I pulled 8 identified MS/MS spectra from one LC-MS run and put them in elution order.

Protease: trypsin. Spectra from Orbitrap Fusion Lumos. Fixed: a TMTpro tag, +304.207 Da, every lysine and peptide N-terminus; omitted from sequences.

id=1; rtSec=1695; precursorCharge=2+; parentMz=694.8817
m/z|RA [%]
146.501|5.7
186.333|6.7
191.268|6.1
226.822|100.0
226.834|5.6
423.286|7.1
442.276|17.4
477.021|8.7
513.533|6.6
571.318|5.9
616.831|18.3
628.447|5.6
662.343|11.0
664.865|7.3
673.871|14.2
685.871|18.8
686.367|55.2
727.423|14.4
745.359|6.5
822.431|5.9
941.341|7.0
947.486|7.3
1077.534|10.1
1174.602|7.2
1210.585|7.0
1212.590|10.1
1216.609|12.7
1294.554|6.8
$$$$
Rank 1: AGNDREPIGR [0.90]
Fragment matches: 686.37 precursor-NH3²⁺, 685.87 precursor-H2O²⁺, 442.28 y4, 727.42 y6, 662.34 b4, 947.49 b6, 571.32 y5

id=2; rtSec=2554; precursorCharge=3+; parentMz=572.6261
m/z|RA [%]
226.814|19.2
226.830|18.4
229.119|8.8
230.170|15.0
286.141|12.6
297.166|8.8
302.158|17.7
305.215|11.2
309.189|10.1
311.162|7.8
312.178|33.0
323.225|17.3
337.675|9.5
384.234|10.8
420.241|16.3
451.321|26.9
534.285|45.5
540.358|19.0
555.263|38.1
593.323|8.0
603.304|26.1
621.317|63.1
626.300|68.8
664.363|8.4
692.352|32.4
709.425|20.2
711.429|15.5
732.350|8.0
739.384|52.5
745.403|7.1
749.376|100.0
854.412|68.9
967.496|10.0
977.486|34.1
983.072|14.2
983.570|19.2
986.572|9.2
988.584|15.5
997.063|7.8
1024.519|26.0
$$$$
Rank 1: DNSAGLDLANEHR [0.99]
Fragment matches: 749.38 b5, 854.41 y7, 626.30 y5, 621.32 b3, 739.38 y6, 534.29 b2, 555.26 y4, 977.49 b7, 312.18 y2, 692.35 b4, 603.30 b3-H2O, 1024.52 y9, 420.24 b1, 286.14 internal GLD, 305.22 tag ion, 967.50 y8, 229.12 internal LD, 664.36 a4, 593.32 a3, 732.35 b5-NH3

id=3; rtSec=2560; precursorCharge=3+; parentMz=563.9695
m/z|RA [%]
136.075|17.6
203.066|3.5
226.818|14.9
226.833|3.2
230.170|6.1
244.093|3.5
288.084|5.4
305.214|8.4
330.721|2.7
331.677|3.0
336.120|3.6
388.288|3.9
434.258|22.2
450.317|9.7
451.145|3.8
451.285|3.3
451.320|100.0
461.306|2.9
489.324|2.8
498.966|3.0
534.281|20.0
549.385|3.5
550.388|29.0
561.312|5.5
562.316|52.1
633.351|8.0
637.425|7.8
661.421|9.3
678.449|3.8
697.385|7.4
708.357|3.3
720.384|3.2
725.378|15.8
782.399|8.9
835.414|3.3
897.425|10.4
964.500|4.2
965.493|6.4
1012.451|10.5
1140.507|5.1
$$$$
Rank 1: EQYGDDQVK [0.99]
Fragment matches: 451.32 y1, 562.32 b2, 550.39 y2, 434.26 b1, 136.08 imm. Y, 725.38 b3, 1012.45 b6, 897.43 b5, 661.42 y3-NH3, 782.40 b4, 305.21 tag ion, 697.39 a3, 288.08 internal GDD, 1140.51 b7, 451.15 internal YGDD, 678.45 y3, 336.12 internal YGD, 244.09 internal DQ, 708.36 b3-NH3

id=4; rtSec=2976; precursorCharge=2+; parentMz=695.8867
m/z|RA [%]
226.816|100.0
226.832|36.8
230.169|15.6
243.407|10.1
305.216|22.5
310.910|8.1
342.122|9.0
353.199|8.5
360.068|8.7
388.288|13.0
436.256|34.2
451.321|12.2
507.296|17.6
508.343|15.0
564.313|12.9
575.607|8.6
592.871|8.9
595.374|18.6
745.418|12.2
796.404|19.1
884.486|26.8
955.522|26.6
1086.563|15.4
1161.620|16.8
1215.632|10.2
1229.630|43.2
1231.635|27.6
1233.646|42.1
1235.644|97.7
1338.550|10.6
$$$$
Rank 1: MAGMTSGK [0.99]
Fragment matches: 436.26 b1, 884.49 y6, 955.52 y7, 305.22 tag ion, 796.40 b5, 595.37 y3, 507.30 b2, 508.34 y2, 564.31 b3, 451.32 y1

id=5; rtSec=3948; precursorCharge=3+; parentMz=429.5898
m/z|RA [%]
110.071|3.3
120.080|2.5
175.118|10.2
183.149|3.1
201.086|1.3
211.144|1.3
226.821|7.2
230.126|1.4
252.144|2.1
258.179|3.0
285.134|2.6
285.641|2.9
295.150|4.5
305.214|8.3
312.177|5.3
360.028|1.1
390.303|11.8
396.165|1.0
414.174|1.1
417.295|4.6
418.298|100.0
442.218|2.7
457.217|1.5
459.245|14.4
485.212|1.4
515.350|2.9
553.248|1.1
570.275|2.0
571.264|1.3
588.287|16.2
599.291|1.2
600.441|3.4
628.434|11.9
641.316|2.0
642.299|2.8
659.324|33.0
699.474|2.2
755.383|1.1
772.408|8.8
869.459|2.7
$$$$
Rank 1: LPLAEFHR [0.99]
Fragment matches: 418.30 b1, 659.32 y5, 588.29 y4, 459.25 y3, 628.43 b3, 390.30 a1, 175.12 y1, 772.41 y6, 305.21 tag ion, 312.18 y2, 295.15 y2-NH3, 600.44 a3, 110.07 imm. H, 183.15 internal PL-CO, 515.35 b2, 285.64 y4-H2O²⁺, 642.30 y5-NH3, 442.22 y3-NH3, 869.46 y7, 285.13 internal FH, 120.08 imm. F, 699.47 b4, 570.28 y4-H2O, 641.32 y5-H2O, 485.21 internal AEFH, 230.13 y3²⁺, 571.26 y4-NH3, 201.09 internal AE, 211.14 internal PL, 414.17 internal EFH, 755.38 y6-NH3, 396.17 internal EFH-H2O

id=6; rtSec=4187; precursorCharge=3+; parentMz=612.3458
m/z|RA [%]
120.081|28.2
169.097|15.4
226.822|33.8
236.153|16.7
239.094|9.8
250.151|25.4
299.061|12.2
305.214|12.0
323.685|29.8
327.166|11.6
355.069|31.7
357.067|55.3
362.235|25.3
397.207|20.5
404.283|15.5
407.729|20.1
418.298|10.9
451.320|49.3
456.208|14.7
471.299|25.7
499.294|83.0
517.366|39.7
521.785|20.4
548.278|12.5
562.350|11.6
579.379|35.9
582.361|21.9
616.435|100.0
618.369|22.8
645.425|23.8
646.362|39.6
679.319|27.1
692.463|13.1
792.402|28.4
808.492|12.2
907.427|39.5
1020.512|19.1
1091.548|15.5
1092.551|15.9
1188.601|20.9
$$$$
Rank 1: ILNYTNTEMK [0.90]
Fragment matches: 451.32 y1, 645.43 b3, 582.36 y2, 808.49 b4, 305.21 tag ion, 418.30 b1
Probable second peptide in the scan: GHFPAIDIMQSASR/3 at m/z 611.99, with 499.29 b2, 548.28 y5, 646.36 b3, 679.32 y6, 792.40 y7, 907.43 y8, 1020.51 y9, 1091.55 y10, 1188.60 y11

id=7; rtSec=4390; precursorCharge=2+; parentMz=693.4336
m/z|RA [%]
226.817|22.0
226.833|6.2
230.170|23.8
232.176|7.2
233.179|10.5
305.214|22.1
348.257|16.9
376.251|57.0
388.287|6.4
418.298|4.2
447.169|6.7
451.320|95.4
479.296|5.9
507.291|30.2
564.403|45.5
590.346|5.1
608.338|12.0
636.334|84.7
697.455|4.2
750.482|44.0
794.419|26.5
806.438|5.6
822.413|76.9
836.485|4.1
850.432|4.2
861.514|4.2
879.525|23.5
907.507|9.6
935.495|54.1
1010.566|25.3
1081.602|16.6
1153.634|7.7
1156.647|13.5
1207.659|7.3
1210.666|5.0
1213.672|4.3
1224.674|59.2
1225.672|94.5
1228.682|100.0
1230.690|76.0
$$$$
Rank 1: IDGVFVK [0.90]
Fragment matches: 451.32 y1, 305.21 tag ion, 590.35 b3, 697.46 y3, 418.30 b1, 836.49 b5

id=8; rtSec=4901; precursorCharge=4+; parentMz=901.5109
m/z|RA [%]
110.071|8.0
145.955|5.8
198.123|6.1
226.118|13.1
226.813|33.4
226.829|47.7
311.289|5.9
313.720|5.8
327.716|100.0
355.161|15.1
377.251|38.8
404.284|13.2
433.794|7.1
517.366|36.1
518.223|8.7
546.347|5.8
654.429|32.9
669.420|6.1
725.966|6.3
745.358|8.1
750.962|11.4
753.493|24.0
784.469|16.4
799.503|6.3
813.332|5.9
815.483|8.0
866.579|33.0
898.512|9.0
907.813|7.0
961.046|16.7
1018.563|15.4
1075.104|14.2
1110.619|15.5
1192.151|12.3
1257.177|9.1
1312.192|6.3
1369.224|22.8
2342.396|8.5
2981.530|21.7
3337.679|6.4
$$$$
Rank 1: VLHVIPQEYAIDYQEGIKNPVGLSGVR [0.99]
Fragment matches: 327.72 b3²⁺, 377.25 b4²⁺, 517.37 b2, 866.58 b5, 654.43 b3, 753.49 b4, 1369.22 y22²⁺, 961.05 y15²⁺, 784.47 y8, 1110.62 y18²⁺, 1018.56 y16²⁺, 355.16 internal PQE, 1075.10 y17²⁺, 404.28 b1, 226.12 internal PQ, 1192.15 y19²⁺, 750.96 y12²⁺, 898.51 y9, 518.22 internal PQEY, 815.48 y13²⁺, 110.07 imm. H, 433.79 b5²⁺, 1312.19 y21-NH3²⁺, 198.12 internal PQ-CO, 546.35 b7²⁺